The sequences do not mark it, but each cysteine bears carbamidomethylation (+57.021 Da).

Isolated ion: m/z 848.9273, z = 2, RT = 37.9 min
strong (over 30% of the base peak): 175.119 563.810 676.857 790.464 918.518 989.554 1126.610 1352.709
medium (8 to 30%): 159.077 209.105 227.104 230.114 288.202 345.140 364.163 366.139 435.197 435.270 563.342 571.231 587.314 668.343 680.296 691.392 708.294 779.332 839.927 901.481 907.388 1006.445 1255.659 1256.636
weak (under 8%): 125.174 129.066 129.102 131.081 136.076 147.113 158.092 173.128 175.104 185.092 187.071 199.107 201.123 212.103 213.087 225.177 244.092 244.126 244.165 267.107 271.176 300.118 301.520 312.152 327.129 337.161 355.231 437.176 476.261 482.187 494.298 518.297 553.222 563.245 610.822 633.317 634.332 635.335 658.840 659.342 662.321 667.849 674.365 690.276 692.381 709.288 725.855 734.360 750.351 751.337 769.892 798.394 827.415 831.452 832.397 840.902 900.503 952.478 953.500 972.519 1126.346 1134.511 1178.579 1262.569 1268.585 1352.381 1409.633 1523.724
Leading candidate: TGADPEHAQVQQFLR
Confidence in the match: 99%
Other contenders: none found
Calculated monoisotopic mass: 1695.8329 Da | Precursor error: +4.2 ppm | Matched intensity: 79% | Cleavages seen: 14 of 14 | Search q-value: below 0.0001 | Residues whose order the peaks leave open: none
What each peak is:
  129.07 int GA
  131.08 a2
  158.09 y1-NH3
  159.08 b2
  175.12 y1
  185.09 int DP-CO
  187.07 int AD
  199.11 int PE-CO
  209.11 int HA
  212.10 b3-H2O
  213.09 int DP
  227.10 int PE
  230.11 b3
  244.09 int GAD
  267.11 int EH
  271.18 y2-NH3
  288.20 y2
  327.13 b4-H2O
  337.16 int HAQ
  345.14 b4
  364.16 int PEH
  435.20 int PEHA
  435.27 y3
  553.22 b6-H2O
  563.81 y9²⁺
  571.23 b6
  662.32 int PEHAQV
  667.85 y11-H2O²⁺
  668.34 y11-NH3²⁺
  674.37 y5-NH3
  676.86 y11²⁺
  680.30 a7
  690.28 b7-H2O
  691.39 y5
  708.29 b7
  725.86 y12-NH3²⁺
  734.36 y12²⁺
  751.34 a8
  769.89 y13²⁺
  779.33 b8
  790.46 y6
  798.39 y14²⁺
  839.93 p-H2O²⁺
  901.48 y7-NH3
  907.39 b9
  918.52 y7
  972.52 y8-NH3
  989.55 y8
  1006.45 b10
  1126.61 y9
  1134.51 b11
  1255.66 y10
  1262.57 b12
  1352.71 y11
  1409.63 b13

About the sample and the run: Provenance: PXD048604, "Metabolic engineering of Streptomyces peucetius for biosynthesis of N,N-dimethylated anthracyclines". In terms of species, the sample is from Streptomyces peucetius subsp. caesius. The peptides result from digestion with trypsin. MS instrument: Q Exactive HF | fragmentation: HCD.